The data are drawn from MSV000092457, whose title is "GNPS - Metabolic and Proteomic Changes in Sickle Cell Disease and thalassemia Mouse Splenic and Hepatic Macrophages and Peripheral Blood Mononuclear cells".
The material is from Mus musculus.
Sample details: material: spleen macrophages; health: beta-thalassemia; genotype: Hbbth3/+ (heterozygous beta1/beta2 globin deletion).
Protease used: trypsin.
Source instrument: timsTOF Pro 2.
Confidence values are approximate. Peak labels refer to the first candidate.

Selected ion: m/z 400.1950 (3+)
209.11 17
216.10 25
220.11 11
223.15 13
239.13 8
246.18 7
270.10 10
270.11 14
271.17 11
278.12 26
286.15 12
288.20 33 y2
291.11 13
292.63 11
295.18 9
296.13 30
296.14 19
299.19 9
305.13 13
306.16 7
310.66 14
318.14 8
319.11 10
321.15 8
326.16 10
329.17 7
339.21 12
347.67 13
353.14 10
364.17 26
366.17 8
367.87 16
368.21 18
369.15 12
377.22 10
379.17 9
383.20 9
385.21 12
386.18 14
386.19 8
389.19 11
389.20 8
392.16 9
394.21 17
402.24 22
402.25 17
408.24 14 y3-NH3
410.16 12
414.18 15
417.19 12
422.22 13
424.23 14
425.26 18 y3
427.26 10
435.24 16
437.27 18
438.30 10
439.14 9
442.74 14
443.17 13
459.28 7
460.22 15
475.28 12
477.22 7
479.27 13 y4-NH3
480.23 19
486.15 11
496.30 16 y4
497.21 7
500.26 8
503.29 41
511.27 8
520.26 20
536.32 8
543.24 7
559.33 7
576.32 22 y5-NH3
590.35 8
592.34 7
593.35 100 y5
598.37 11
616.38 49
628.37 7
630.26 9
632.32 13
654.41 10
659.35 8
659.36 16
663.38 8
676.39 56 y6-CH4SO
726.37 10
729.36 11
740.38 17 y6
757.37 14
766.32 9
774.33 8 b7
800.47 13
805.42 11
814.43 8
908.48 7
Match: YSAHM[+15.9949]PAHLR, probability 99%
Modified residues: oxidation on M5
Monoisotopic mass: 1197.5713 Da
Share of listed intensity explained: 21%
Bonds covered: 5 of 9
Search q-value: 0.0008
Source protein: Marginal zone B- and B1-cell-specific protein (Mzb1, Q9D8I1)
Taxon: Mus musculus
Observed mass: 1197.563 Da